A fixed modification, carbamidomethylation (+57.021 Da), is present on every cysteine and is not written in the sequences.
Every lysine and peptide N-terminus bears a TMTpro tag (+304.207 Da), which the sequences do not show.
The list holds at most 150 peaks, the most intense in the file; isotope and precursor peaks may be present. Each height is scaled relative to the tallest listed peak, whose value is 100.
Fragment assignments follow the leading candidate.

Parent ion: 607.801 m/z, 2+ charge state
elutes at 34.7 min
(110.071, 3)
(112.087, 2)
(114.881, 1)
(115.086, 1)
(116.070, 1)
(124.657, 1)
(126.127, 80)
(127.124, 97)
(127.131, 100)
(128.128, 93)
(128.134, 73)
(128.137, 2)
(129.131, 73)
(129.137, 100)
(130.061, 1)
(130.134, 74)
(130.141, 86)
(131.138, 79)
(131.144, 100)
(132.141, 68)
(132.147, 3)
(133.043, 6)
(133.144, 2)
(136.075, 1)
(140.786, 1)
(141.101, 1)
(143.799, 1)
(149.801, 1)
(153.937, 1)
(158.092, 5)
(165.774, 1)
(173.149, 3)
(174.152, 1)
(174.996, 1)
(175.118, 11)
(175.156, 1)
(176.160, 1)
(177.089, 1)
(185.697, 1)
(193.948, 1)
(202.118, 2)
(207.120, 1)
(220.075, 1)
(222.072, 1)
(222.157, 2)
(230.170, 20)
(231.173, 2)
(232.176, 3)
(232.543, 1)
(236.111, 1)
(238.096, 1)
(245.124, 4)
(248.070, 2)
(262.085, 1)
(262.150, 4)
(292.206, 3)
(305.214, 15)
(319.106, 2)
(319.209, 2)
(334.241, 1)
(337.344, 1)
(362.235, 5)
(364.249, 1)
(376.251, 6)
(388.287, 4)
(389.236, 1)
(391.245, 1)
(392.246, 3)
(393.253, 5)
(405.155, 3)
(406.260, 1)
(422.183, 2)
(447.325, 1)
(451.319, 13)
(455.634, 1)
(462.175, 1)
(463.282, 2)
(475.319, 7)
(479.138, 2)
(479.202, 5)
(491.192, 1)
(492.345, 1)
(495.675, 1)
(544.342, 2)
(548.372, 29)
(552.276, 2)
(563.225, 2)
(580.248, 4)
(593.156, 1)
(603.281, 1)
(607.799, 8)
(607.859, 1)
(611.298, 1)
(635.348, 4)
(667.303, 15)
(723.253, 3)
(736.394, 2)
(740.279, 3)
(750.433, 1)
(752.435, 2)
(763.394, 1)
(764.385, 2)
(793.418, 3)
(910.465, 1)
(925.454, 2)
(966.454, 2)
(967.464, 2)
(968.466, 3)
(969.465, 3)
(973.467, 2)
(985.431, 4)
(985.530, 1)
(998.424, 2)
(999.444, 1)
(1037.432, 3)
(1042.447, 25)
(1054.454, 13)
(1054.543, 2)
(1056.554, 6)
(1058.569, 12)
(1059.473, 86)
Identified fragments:
mz,ion
175.118,y1 +R
262.150,y2 +S
422.183,y3 +C
479.202,y4 +G
580.248,y5 +T
740.279,y6 +C
362.235,b1 +G
475.319,b2 +L
635.348,b3 +C
736.394,b4 +T
793.418,b5 +G
158.092,y1-NH3
245.124,y2-NH3
405.155,y3-NH3
462.175,y4-NH3
563.225,y5-NH3
723.253,y6-NH3
334.241,a1
447.325,a2
607.799,p^2+
112.087,immonium R-NH3
133.043,immonium C(cam)
305.214,intact tag
126.127,reporter ion
127.124,reporter ion
127.131,reporter ion
128.128,reporter ion
128.134,reporter ion
128.137,reporter ion
129.131,reporter ion
129.137,reporter ion
130.134,reporter ion
130.141,reporter ion
131.138,reporter ion
131.144,reporter ion
132.141,reporter ion
132.147,reporter ion
133.144,reporter ion
Top hit: GLCTGCSR (prob. 99%)
Elemental formula: C41[13C]7H84N14[15N]2O16S2
Calculated monoisotopic mass: 1213.5868 Da
Intensity explained: 77%
Backbone bonds with an ion: 7 of 7
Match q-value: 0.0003
Taxon: Mus musculus
Precursor neutral mass: 1213.587 Da
Residues the ladder does not order: none

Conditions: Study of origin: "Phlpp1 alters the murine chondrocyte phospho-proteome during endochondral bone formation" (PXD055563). The specimen is from Mus musculus. Sample conditions: material: chondrocytes; extract: total protein (unenriched); fraction: 02. The proteins were cleaved with trypsin. The instrument in this experiment was Orbitrap Fusion Lumos.